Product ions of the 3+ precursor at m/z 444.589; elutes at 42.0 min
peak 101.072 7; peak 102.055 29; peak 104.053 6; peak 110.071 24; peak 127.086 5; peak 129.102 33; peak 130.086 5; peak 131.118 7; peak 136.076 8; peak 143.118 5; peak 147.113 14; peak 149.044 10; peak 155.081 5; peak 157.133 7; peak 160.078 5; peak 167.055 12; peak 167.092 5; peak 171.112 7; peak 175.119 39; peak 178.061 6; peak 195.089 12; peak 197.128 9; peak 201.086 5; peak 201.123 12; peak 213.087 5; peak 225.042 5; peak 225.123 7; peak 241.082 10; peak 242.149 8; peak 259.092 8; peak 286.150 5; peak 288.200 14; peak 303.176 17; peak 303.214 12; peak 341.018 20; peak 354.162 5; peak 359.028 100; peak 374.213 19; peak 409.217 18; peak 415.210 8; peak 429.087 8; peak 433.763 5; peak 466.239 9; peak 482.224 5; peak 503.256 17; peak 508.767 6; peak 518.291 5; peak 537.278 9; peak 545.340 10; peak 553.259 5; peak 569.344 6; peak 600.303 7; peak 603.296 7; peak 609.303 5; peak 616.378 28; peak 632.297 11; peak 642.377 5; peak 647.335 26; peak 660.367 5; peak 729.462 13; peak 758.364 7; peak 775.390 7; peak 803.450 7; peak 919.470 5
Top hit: GHSALHIAIEKR, probability 0.99
PTMs: none
Calculated mass: 1330.7470 Da
Explained intensity: 29%
Cleavages seen: 7 of 11
Protein: Transient receptor potential cation channel subfamily V member 2 (Trpv2, Q9WTR1)
Position in protein: 159-170
Precursor neutral mass: 1330.745 Da
Peak annotations:
175.119  y1+
102.055  immonium E
616.378  y5+
110.071  immonium H
409.217  internal HSAL
729.462  y6+
195.089  b2+
303.214  y2+
545.340  y4+
466.239  b5+
603.296  b6+
569.344  y10++
433.763  y7++
167.092  a2+

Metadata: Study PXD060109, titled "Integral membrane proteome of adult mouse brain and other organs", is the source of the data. Species sampled: Mus musculus. Sample conditions: genotype: wild type; material: spleen; extract: integral membrane fraction (carbonate-extracted); time: adult. Proteins were digested with trypsin.